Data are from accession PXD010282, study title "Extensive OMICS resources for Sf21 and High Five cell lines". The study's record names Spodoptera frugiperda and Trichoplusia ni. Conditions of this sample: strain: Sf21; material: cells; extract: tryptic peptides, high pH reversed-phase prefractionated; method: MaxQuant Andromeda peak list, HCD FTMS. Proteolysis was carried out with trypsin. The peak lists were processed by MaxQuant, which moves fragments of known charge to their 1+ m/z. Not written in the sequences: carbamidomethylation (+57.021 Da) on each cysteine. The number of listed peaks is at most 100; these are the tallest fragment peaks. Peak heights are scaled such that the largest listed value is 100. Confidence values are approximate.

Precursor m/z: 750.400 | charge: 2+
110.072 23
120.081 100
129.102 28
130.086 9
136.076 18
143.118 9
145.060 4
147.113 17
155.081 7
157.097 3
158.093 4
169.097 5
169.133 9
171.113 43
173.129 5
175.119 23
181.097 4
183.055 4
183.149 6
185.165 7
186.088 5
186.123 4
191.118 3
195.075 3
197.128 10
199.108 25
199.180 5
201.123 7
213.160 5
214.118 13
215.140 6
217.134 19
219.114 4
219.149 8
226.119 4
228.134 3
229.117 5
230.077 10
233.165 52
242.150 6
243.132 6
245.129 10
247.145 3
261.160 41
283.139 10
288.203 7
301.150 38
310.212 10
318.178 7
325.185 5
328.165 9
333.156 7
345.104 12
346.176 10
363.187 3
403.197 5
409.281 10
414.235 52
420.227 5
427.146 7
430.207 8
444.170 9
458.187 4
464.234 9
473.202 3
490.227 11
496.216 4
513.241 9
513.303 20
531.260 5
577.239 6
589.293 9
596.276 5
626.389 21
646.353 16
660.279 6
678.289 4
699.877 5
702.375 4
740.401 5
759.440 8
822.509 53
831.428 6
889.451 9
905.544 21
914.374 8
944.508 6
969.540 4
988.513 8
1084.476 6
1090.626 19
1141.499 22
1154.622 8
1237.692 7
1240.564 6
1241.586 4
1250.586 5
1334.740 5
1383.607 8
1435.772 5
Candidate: TPFGQM[+15.9949]PVLVID[-18.0106]GK (prob. 0.85)
PTMs: oxidation on M6 and dehydration on D12
Chemical formula: C69H110N16O19S
Monoisotopic mass: 1498.7854 Da
Bond coverage: 11 of 13
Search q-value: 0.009
Order not shown by the fragments: P7-V8, D12-G13
Fragment ions:
immonium F: 120.08
y1-H2O: 129.10
y1-NH3: 130.09
y1: 147.11
a2: 171.11
b2-H2O: 181.10
y2-H2O: 186.12
b2: 199.11
y3-H2O: 283.14
y3: 301.15
internal-PVL: 310.21
a3: 318.18
b3-H2O: 328.17
internal-FGQ: 333.16
b3: 346.18
b4: 403.20
internal-PVLV: 409.28
y4: 414.24
internal-PFGQ: 430.21
b5-H2O: 513.24
y5: 513.30
b5: 531.26
y6: 626.39
b6-H2O: 660.28
b6: 678.29
y13++: 699.88
y8: 822.51
y9-CH4SO: 905.54
y9: 969.54
y11-CH4SO: 1090.63
y11: 1154.62
y12-CH4SO: 1237.69
y13-CH4SO: 1334.74